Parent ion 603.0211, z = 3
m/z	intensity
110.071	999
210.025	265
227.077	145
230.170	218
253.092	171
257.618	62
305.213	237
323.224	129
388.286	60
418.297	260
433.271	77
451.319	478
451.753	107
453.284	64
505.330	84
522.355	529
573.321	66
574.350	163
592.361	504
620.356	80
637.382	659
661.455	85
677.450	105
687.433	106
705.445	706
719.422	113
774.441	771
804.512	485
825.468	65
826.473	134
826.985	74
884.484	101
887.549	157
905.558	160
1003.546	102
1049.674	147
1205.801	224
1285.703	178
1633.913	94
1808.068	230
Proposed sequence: (tmtpro)-LSSLVTQHDAK(tmtpro), probability 0.99
Calculated monoisotopic mass: 1806.0496 Da; Mass error: -4.5 ppm; Explained intensity: 76%; Backbone bonds with an ion: 10 of 10; From protein: Tyrosine--tRNA ligase, cytoplasmic (Yars1, Q4KM49); Species: Rattus norvegicus; Observed mass: 1806.041 Da; Order taken from the database: none
Peak labels: imm(H) = 110.071, y(4)+ = 774.441, b(4)+ = 705.445, y(3)+ = 637.382, y(2)+ = 522.355, b(3)+ = 592.361, b(5)+ = 804.512, y(1)+ = 451.319, b(1)+ = 418.297, tag ion = 305.213, b(9)+ = 1285.703, HD internal = 253.092, b(3)-H2O+ = 574.350, b(6)+ = 905.558, b(6)-H2O+ = 887.549, y(5)++ = 451.753, b(4)-H2O+ = 687.433, a(4)+ = 677.450, y(6)+ = 1003.546, y(5)-H2O+ = 884.484, b(2)+ = 505.330, y(3)-NH3+ = 620.356

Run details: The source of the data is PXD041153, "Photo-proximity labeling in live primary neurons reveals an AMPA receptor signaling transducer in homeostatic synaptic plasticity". The sample comes from Rattus norvegicus. Photo-proximity labeling with antibody-conjugated flavin photocatalysts was used in live primary rat neurons to biotinylate and recover proteins near the GluA1 subunit of AMPA receptors. Enriched proteins were quantified by TMT multiplexed proteomics to find interactors, leading to a calcium sensor involved in homeostatic plasticity. Recorded for this sample: material: primary neurons. Enzymatic digestion was performed using trypsin. Tandem mass spectra were obtained on Orbitrap Exploris 480. The software merged each recognised isotope cluster into one peak at charge 1.